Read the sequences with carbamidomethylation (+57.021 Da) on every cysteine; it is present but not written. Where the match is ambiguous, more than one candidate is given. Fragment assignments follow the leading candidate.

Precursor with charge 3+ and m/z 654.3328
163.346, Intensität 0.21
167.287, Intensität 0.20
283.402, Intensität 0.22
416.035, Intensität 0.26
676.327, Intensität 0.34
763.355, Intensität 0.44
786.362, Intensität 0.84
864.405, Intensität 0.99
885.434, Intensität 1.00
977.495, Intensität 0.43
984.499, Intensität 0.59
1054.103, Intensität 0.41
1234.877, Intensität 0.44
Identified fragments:
y6	676.327
y7	763.355
b8	786.362
y8	864.405
b9	885.434
y9	977.495
b10	984.499
First choice: ADEKGADVVVLTSGQTENK [0.90]
Mods: none
Chemical formula: C81H137N23O33
Monoisotopic mass: 1959.9749 Da
Precursor mass error: +0.8 ppm
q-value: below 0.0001
Residues the ladder does not order: A1-V8, G14-K19

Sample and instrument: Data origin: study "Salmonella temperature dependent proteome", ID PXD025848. Sample from Salmonella enterica subsp. enterica serovar Typhimurium str. 14028S. Sample conditions: strain: 14028s (NCTC 12023); genotype: wild type; material: whole cell lysate; treatment: growth temperature 20 °C; medium: LB medium. Proteolysis: trypsin. Recorded on Q Exactive.